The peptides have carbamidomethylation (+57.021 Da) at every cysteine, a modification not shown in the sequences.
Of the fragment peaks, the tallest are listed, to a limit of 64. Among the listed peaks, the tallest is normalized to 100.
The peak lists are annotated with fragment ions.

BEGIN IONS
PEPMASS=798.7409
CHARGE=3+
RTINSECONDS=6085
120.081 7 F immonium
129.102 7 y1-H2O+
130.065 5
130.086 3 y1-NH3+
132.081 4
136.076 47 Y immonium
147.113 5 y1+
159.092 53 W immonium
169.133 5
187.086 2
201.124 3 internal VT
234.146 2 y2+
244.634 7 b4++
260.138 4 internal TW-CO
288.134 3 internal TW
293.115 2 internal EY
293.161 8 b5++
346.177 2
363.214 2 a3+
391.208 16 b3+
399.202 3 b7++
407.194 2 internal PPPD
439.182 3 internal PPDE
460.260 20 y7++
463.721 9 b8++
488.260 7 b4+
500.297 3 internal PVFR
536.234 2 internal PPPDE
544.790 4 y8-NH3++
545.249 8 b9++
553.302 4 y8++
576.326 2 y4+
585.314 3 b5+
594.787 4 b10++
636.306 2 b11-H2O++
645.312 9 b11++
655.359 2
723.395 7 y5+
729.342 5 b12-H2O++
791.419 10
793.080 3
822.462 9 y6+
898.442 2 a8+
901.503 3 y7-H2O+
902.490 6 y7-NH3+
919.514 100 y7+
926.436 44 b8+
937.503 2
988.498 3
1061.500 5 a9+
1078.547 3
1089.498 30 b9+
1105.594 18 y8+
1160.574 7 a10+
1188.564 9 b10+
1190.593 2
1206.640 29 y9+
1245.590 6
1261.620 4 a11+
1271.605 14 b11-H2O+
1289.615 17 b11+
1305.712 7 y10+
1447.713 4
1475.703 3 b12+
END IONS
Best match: RSFPPPDEYVTWPVFRWSK
Match probability: 0.99
Mods: none
Molecular formula: C116H160N28O28
Monoisotopic mass: 2393.1957 Da
Intensity explained: 91%
Backbone bonds with an ion: 14 of 18
From protein: Eukaryotic translation initiation factor 3 subunit B (LOC113494682, A0A7E5VL21)
Taxon: Trichoplusia ni
Neutral mass: 2393.201 Da
Residues the ladder does not order: R1-F3, P6-D7, R16-W17

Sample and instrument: Origin (species): Trichoplusia ni. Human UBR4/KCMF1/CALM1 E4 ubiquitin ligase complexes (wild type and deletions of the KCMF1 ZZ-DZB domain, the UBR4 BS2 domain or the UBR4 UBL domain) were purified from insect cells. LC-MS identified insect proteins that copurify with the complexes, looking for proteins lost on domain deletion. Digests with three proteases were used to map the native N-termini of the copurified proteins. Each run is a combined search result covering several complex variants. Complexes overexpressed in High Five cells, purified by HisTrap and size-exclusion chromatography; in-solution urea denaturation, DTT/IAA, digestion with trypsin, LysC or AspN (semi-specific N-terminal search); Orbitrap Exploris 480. The sample: strain: High Five cells; material: purified recombinant human UBR4/KCMF1/CALM1 complex with copurified insect proteins; extract: HisTrap affinity and size-exclusion purification. The peptides come from proteins digested with trypsin. Mass spectrometer Orbitrap Exploris 480, fragmentation HCD.